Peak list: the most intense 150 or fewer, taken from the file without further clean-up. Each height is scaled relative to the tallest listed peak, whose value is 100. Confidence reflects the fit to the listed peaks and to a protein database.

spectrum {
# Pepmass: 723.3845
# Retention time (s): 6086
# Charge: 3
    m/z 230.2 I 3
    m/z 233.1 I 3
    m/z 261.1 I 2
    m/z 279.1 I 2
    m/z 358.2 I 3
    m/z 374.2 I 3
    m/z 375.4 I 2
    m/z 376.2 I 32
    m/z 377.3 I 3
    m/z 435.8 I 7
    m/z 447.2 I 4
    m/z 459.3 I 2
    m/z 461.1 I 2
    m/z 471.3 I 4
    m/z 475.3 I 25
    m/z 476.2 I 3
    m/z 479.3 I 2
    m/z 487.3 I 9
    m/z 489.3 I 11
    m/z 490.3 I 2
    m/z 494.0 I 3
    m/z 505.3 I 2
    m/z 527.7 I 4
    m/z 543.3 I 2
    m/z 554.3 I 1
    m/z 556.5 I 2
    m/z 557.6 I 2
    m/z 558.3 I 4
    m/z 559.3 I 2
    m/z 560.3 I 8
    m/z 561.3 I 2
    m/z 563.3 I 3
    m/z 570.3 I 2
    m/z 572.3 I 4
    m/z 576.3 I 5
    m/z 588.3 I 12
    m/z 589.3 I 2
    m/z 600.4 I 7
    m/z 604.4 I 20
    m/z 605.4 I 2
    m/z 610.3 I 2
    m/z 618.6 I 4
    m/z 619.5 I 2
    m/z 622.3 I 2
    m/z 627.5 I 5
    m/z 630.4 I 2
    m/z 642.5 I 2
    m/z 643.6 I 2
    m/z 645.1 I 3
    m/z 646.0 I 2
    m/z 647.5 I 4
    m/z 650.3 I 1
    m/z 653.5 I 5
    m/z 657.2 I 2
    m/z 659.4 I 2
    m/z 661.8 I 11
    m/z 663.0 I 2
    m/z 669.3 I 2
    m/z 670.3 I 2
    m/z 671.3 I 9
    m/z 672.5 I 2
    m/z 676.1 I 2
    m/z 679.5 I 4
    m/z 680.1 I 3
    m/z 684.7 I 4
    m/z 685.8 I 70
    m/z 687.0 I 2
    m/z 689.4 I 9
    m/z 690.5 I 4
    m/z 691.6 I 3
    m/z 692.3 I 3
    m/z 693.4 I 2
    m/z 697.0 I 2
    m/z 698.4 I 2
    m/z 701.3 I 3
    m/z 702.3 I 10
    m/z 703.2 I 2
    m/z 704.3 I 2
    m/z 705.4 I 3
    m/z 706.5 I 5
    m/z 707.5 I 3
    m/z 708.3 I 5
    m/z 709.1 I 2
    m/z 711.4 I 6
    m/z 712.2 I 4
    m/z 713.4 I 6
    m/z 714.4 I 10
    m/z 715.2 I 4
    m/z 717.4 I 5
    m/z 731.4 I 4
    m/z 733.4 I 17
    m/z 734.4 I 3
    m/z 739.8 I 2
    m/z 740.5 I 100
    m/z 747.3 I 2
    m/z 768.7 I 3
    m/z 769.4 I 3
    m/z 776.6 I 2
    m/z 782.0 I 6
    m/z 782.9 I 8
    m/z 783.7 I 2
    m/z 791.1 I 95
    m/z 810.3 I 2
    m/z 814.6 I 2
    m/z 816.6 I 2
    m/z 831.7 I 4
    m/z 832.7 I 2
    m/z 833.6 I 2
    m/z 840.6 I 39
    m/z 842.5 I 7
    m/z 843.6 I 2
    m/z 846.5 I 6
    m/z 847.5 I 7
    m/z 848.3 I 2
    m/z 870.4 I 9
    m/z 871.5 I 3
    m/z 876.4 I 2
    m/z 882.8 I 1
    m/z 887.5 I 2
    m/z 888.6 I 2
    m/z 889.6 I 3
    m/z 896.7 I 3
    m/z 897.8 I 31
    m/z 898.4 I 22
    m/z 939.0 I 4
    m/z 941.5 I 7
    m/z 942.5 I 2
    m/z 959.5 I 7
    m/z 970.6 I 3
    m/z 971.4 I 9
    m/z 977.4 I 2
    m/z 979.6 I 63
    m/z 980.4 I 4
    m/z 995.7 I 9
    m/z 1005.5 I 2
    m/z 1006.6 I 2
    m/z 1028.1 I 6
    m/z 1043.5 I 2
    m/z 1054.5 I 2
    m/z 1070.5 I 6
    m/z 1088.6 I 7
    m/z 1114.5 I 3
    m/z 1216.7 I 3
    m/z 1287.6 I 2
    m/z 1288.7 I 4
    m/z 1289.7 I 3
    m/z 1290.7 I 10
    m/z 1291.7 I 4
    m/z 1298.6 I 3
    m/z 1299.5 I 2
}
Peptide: LPYDVTPEQALAHEEVK(+229.16), probability 0.99
Chemical formula: C95[13C]4H155N22[15N]O31 | Matched intensity: 58% | Bond coverage: 14 of 16 | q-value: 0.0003
Labelled peaks: 374.2 (b3+) | 376.2 (y1+) | 377.3 (y1+ isotope) | 475.3 (y2+) | 476.2 (y2+ isotope) | 489.3 (b4+) | 490.3 (b4+ isotope) | 563.3 (y8++) | 588.3 (b5+) | 589.3 (b5+ isotope) | 604.4 (y3+) | 671.3 (b6-H2O+) | 672.5 (b6-H2O+ isotope) | 685.8 (y16+++) | 689.4 (b6+) | 690.5 (b6+ isotope) | 733.4 (y4+) | 734.4 (y4+ isotope) | 740.5 (y11++) | 791.1 (y12++) | 840.6 (y13++) | 870.4 (y5+) | 871.5 (y5+ isotope) | 897.8 (y14++) | 941.5 (y6+) | 942.5 (y6+ isotope) | 979.6 (y15++) | 1028.1 (y16++) | 1043.5 (b9+) | 1054.5 (y7+) | 1114.5 (b10+) | 1298.6 (b12+) | 1299.5 (b12+ isotope)

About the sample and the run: This sample is of Homo sapiens origin. Cleaved with trypsin. The measurements used Orbitrap Fusion as the mass spectrometer and CID for fragmentation. Expect fragment mass errors of up to 0.5 m/z.